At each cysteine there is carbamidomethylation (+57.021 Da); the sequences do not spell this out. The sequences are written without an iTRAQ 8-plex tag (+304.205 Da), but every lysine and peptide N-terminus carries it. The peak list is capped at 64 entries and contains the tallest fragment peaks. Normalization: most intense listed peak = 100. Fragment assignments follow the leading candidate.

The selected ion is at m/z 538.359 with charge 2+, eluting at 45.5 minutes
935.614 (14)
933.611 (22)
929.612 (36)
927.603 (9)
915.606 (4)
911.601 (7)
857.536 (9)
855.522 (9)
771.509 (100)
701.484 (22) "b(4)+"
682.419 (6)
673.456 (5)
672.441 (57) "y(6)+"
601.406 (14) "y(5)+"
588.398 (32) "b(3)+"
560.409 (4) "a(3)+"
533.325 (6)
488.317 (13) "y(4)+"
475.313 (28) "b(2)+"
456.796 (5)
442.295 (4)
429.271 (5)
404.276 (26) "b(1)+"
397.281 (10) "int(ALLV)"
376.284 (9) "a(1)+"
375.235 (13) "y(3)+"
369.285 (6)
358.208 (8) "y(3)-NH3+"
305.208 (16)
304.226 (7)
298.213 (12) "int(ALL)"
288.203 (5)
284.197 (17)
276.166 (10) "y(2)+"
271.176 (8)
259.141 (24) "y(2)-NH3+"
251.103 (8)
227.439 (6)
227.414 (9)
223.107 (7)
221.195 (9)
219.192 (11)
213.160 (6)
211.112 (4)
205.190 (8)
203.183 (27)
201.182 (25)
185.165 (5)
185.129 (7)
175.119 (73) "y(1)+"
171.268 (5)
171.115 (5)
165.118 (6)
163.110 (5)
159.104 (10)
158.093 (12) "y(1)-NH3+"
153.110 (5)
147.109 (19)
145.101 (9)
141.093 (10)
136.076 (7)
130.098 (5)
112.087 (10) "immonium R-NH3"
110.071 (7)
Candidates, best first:
- VALLVTR [very strong, 98%]
Matched intensity: 42%; Bond coverage: 6 of 6; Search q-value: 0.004; Protein: 5-oxoprolinase, ATP-hydrolysing (OPLAH, A0A452EWT7); Protein positions: 96-102

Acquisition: The sample is from Capra hircus. Experimental condition: strain: Anhui white goat; material: ovary; itraq mix: prepubertal and pubertal ovaries. The proteins underwent trypsin digestion. Data were collected on Q Exactive HF.